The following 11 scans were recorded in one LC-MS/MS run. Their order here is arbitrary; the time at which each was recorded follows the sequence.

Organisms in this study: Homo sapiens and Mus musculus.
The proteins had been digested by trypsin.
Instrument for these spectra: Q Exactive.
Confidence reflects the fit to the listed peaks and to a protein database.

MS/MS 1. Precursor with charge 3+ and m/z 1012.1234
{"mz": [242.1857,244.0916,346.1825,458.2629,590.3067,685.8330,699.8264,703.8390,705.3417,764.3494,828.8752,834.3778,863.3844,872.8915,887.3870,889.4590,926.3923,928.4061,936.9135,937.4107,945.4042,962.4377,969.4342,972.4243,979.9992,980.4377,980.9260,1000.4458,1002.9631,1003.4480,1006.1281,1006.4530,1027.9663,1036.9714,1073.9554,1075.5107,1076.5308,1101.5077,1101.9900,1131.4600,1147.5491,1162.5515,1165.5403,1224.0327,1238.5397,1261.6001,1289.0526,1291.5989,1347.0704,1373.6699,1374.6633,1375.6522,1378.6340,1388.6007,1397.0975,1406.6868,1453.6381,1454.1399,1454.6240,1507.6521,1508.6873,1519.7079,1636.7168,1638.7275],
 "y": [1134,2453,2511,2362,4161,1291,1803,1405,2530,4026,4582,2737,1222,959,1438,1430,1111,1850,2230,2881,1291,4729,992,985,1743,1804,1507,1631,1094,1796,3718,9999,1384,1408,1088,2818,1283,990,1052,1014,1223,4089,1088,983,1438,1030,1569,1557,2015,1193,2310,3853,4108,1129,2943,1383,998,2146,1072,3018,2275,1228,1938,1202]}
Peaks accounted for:
ion	m/z
y3	346.1825
y5	590.3067
y6	705.3417
y7	834.3778
y8	962.4377
y9	1075.5107
y10	1162.5515
y11	1291.5989
y12	1378.6340
y13	1507.6521
y14	1636.7168
y15++	887.3870
y21++	1238.5397
y22++	1289.0526
y24++	1397.0975
y25++	1453.6381
b2	242.1857
b4	458.2629
b8	889.4590
b10	1147.5491
b11	1261.6001
b12++	699.8264
b13++	764.3494
b14++	828.8752
b16++	936.9135
b17++	980.4377
b18++	1036.9714
y8-NH3	945.4042
y24-NH3++	1388.6007
b14-H2O	1638.7275
b15-H2O++	863.3844
b16-NH3++	928.4061
b18-H2O++	1027.9663
precursor-H2O+++	1006.1281
precursor-NH3+++	1006.4530
internal EN	244.0916
b16++ isotope	937.4107
y25++ isotope	1454.1399
Candidate: KLTDTSKDEENHEESESLQEDMLGNR
Reliability: very strong, 99%
Other possibilities: nothing close
tR = 74.5 min

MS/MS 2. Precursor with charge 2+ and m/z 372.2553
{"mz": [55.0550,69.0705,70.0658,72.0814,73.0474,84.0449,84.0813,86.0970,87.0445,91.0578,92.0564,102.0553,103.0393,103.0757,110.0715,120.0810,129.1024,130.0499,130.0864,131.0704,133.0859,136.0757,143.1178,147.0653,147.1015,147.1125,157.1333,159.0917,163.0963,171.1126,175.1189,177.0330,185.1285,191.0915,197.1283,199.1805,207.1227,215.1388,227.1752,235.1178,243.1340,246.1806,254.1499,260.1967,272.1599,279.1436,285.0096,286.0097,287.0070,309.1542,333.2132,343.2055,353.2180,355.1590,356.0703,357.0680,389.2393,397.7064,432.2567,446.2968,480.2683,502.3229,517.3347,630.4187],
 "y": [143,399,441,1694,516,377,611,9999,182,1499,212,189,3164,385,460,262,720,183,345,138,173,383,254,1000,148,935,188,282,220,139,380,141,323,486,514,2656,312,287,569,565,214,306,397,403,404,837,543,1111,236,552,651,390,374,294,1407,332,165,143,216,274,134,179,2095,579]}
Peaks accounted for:
ion	m/z
y1	147.1125
y2	246.1806
y3	333.2132
y4	446.2968
y5	517.3347
y6	630.4187
b2	227.1752
y1-H2O	129.1024
y1-NH3	130.0864
y4-NH3++	215.1388
a2	199.1805
internal IA-CO	157.1333
internal IA	185.1285
internal ALS-H2O	254.1499
internal ALS	272.1599
Imm-V	72.0814
Imm-K-NH3	84.0813
Imm-L/I	86.0970
Candidate: IIALSVK
Reliability: strong, 95%
Other possibilities: nothing close
tR = 66.6 min

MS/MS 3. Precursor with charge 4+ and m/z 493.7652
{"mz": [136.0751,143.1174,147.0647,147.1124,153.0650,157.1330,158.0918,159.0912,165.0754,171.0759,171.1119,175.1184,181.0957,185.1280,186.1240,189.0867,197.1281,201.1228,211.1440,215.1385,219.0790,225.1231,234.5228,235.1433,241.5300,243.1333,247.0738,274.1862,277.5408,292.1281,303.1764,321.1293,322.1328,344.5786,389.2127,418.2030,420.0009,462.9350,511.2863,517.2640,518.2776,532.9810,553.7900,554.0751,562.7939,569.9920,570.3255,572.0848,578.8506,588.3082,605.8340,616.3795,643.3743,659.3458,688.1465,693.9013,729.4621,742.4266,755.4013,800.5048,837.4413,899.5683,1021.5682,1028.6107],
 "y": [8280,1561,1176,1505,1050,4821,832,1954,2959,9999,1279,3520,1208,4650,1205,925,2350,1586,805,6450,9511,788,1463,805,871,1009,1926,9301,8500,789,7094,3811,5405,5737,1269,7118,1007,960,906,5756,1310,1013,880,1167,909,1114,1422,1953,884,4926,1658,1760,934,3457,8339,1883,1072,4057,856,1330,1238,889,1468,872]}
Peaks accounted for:
ion	m/z
y1	175.1184
y2	274.1862
y3	389.2127
y5	616.3795
y6	729.4621
y7	800.5048
y8	899.5683
y9	1028.6107
y10++	578.8506
y11++	643.3743
y12++	693.9013
y12+++	462.9350
y13++	742.4266
y14+++	532.9810
b2	247.0738
y1-NH3	158.0918
a2	219.0790
Candidate: DMELPTEKEVALVKDVR
Reliability: very strong, 99%
Other possibilities: nothing close
tR = 102.7 min

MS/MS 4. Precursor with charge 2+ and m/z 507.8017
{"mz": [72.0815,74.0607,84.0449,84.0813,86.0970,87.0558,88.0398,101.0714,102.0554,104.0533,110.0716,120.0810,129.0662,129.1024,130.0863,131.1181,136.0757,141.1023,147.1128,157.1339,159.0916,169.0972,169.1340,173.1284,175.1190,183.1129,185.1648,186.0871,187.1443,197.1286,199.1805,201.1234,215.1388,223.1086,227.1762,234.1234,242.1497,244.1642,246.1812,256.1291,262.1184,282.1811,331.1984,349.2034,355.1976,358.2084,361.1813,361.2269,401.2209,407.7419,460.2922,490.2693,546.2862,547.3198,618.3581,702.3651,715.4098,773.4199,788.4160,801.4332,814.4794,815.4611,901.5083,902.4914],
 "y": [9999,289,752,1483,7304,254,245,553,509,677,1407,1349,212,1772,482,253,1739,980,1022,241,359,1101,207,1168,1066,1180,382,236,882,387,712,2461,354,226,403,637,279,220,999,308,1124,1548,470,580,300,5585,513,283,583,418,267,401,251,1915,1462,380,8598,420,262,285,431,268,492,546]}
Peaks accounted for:
ion	m/z
y1	175.1190
y4	460.2922
y5	547.3198
y6	618.3581
y7	715.4098
y7++	358.2084
y8	814.4794
y8++	407.7419
y9	901.5083
b2	201.1234
y7-H2O++	349.2034
b2-H2O	183.1129
b3-H2O	282.1811
a2	173.1284
internal PA-CO	141.1023
internal PA	169.0972
internal VP-CO	169.1340
internal VP	197.1286
internal PAS	256.1291
internal SVPA	355.1976
Imm-V	72.0815
Imm-L/I	86.0970
Candidate: LSVPASVVSR
Reliability: very strong, 99%
Other possibilities: nothing close
tR = 72.6 min

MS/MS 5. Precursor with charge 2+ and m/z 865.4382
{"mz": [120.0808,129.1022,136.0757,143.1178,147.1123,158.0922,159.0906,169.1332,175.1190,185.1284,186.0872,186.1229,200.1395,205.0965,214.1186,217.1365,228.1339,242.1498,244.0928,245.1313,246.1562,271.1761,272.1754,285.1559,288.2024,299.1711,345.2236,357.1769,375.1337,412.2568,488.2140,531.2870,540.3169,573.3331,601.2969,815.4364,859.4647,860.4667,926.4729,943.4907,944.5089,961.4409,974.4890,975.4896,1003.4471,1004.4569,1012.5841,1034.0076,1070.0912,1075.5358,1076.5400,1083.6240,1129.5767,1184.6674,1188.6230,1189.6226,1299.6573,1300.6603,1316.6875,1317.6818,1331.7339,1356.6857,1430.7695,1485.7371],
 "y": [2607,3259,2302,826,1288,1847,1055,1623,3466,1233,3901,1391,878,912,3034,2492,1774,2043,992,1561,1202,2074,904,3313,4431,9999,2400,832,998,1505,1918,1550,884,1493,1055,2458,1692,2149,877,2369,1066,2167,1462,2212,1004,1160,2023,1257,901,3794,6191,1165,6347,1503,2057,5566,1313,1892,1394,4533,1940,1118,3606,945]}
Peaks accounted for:
ion	m/z
y1	175.1190
y2	288.2024
y5	573.3331
y7	815.4364
y8	943.4907
y9	1129.5767
y11	1356.6857
y12	1485.7371
b2	245.1313
b4	488.2140
b5	601.2969
y1-NH3	158.0922
y2-NH3	271.1761
y8-NH3	926.4729
a2	217.1365
internal ENI	357.1769
internal MEN	375.1337
Imm-W	159.0906
Candidate: IMENIWQNQGLDLR
Reliability: very strong, 99%
Other possibilities: nothing close
Apparently also in the isolation window: NALLQLTDSQIADVAR/2 at m/z 864.47, with b2 186.0872, y2 246.1562, b3 299.1711, y3 345.2236, b4 412.2568, y5 531.2870, y8 859.4647, y9 974.4890, y10 1075.5358, y11 1188.6230
tR = 126.3 min

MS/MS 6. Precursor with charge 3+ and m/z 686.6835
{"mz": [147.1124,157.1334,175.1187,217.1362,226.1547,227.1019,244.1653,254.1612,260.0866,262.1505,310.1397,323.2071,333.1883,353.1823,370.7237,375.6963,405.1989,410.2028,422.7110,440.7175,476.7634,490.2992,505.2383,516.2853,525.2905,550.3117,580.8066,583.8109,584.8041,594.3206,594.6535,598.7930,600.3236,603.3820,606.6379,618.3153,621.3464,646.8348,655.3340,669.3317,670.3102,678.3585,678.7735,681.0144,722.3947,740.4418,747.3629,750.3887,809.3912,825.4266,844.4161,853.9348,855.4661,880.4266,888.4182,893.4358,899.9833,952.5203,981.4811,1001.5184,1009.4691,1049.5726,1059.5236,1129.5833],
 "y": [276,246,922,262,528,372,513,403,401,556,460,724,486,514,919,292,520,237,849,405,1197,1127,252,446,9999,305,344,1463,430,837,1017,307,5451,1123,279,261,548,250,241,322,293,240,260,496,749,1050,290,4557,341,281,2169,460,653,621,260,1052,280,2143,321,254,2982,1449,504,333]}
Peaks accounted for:
ion	m/z
y1	175.1187
y4	490.2992
y5	603.3820
y6	740.4418
y6++	370.7237
y7	855.4661
y8	952.5203
y8++	476.7634
y9	1049.5726
y9++	525.2905
y16++	899.9833
y16+++	600.3236
b3	260.0866
b8	809.3912
b8++	405.1989
b9	880.4266
b9++	440.7175
b10	1009.4691
b10++	505.2383
y9-H2O++	516.2853
y10-H2O++	580.8066
precursor-NH3+++	681.0144
internal EP	227.1019
internal PR	254.1612
internal PPD	310.1397
internal PRPQA	550.3117
internal PRPQAA	621.3464
Candidate: SGDPRPQAAEPPDHLTITR
Reliability: very strong, 99%
Other possibilities: nothing close
tR = 64.3 min

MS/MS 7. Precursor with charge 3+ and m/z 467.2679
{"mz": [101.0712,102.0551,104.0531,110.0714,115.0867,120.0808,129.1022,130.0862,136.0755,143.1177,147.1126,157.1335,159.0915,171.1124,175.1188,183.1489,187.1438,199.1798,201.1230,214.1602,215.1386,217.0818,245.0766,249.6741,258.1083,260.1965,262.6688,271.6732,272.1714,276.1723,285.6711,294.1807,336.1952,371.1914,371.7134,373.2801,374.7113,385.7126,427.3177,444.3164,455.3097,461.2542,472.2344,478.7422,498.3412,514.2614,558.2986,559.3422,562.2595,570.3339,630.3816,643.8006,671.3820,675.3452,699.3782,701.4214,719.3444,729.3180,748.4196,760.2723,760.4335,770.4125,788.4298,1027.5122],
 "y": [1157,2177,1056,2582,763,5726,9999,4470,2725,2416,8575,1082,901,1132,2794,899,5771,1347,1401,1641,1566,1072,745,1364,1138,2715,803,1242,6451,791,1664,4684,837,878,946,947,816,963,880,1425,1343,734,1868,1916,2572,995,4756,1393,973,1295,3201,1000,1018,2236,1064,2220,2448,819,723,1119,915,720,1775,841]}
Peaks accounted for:
ion	m/z
y1	147.1126
y2	260.1965
y3	373.2801
y3++	187.1438
y4	444.3164
y5	559.3422
y6	630.3816
y7	701.4214
y11++	558.2986
b4	455.3097
b5	570.3339
b5++	285.6711
b6	699.3782
b7	770.4125
b7++	385.7126
b9++	478.7422
b10	1027.5122
b10++	514.2614
y1-H2O	129.1022
y1-NH3	130.0862
a6	671.3820
internal AAD	258.1083
internal ADAL	371.1914
Imm-E	102.0551
Candidate: RKAVDEAADALLK
Reliability: very strong, 99%
Other possibilities: nothing close
tR = 65.5 min

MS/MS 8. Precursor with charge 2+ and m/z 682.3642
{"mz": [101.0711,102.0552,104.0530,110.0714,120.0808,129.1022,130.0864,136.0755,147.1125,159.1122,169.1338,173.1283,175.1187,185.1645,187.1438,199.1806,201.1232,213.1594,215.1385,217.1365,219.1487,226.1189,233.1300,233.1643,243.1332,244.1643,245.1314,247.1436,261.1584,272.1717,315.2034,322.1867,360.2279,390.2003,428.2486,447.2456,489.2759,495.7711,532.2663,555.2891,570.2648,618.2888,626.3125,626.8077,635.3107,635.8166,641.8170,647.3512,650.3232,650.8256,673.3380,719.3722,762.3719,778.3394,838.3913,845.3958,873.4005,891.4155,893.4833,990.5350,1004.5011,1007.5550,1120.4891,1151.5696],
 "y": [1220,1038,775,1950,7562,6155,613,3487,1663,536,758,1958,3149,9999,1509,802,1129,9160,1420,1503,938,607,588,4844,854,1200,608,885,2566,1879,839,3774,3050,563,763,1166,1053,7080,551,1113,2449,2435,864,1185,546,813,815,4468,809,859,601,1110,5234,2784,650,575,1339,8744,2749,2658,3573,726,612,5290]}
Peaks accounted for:
ion	m/z
y1	175.1187
y4	489.2759
y6	647.3512
y7	762.3719
y8	891.4155
y9	1004.5011
y10	1151.5696
b2	213.1594
b3	360.2279
y8-H2O	873.4005
a2	185.1645
internal LE-CO	215.1385
internal VF-CO	219.1487
internal FL-CO	233.1643
internal LE	243.1332
internal VF	247.1436
internal FL	261.1584
internal FLE	390.2003
Imm-Q	101.0711
Imm-E	102.0552
Imm-F	120.0808
Candidate: LVFLEDGTSQVR
Reliability: very strong, 99%
Other possibilities: nothing close
tR = 96.2 min

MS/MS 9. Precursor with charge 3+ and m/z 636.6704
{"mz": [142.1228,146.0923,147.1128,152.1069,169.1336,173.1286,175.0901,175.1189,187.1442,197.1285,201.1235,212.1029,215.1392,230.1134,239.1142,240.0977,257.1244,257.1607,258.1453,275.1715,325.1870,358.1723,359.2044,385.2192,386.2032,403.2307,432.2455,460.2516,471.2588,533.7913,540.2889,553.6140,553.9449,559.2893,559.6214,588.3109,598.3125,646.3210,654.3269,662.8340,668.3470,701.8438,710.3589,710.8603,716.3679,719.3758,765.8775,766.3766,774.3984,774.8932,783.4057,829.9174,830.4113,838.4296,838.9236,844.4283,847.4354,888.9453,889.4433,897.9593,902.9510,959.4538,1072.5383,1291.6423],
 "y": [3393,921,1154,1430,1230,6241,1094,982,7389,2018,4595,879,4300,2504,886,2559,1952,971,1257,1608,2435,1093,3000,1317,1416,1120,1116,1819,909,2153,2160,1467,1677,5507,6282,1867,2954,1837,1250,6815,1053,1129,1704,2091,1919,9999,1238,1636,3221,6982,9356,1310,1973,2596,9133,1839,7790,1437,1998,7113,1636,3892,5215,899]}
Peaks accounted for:
ion	m/z
y1	147.1128
y2	275.1715
y3	403.2307
y4	540.2889
y5	668.3470
y8++	533.7913
y9++	598.3125
y10++	662.8340
y11++	719.3758
y12++	783.4057
y13++	847.4354
y14++	897.9593
b2	215.1392
b4	471.2588
y2-H2O	257.1607
y2-NH3	258.1453
y3-H2O	385.2192
y3-NH3	386.2032
y10-NH3++	654.3269
y11-NH3++	710.8603
y12-H2O++	774.3984
y12-NH3++	774.8932
y13-H2O++	838.4296
y13-NH3++	838.9236
y14-H2O++	888.9453
y14-NH3++	889.4433
b2-H2O	197.1285
b3-H2O	325.1870
a2	187.1442
internal TQ-H2O	212.1029
internal TQ	230.1134
internal QQ	257.1244
internal TQQ	358.1723
Candidate: LTQQLEEERIQHQQK
Reliability: very strong, 99%
Other possibilities: nothing close
tR = 45.3 min

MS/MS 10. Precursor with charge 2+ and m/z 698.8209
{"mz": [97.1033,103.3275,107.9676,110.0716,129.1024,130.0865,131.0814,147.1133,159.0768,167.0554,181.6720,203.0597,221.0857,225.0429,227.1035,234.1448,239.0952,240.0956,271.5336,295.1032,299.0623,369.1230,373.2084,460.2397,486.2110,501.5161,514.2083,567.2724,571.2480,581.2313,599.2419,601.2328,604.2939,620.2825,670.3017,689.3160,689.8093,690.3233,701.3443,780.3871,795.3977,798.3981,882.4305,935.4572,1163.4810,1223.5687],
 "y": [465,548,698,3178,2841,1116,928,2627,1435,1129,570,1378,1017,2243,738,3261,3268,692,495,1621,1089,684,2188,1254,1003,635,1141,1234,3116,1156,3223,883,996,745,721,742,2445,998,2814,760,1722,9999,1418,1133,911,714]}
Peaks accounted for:
ion	m/z
y1	147.1133
y2	234.1448
y6	604.2939
y7	701.3443
y8	798.3981
y9	935.4572
b2	159.0768
b6	599.2419
y1-H2O	129.1024
y1-NH3	130.0865
y8-H2O	780.3871
b6-H2O	581.2313
a2	131.0814
a6	571.2480
precursor-H2O++	689.8093
Imm-H	110.0716
Candidate: SASSEHPPGPSESK
Reliability: very strong, 99%
Other possibilities: nothing close
tR = 24.9 min

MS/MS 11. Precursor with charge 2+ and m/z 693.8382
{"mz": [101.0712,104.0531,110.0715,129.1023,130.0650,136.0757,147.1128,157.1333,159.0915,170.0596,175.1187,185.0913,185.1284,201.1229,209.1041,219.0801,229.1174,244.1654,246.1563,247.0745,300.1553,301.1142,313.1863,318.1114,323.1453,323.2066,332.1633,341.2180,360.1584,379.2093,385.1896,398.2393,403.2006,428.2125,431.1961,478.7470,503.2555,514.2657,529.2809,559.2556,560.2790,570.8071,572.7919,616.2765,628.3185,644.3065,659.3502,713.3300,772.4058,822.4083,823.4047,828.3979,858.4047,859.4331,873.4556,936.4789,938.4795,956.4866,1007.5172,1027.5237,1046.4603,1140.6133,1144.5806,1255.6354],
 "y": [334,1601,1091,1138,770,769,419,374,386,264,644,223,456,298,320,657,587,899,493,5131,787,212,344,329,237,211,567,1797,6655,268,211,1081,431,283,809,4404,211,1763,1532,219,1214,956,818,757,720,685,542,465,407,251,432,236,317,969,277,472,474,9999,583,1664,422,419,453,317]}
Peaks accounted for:
ion	m/z
y1	147.1128
y2	244.1654
y3	341.2180
y4	398.2393
y5	529.2809
y6	644.3065
y7	772.4058
y8	859.4331
y9	956.4866
y9++	478.7470
y10	1027.5237
y10++	514.2657
y11	1140.6133
y11++	570.8071
y12	1255.6354
y12++	628.3185
b2	247.0745
b3	360.1584
b4	431.1961
b8	858.4047
b10	1046.4603
y1-H2O	129.1023
y3-H2O	323.2066
y9-H2O	938.4795
a2	219.0801
a3	332.1633
a4	403.2006
internal LA-CO	157.1333
internal PS	185.0913
internal LA	185.1284
internal DL-CO	201.1229
internal DL	229.1174
internal DLA	300.1553
internal PSK	313.1863
internal PSKD	428.2125
internal PSKDM	559.2556
internal PSKDMG	616.2765
Imm-M	104.0531
Candidate: MDLAPSKDMGPPK
Reliability: strong, 90%
Other possibilities: nothing close
tR = 64.6 min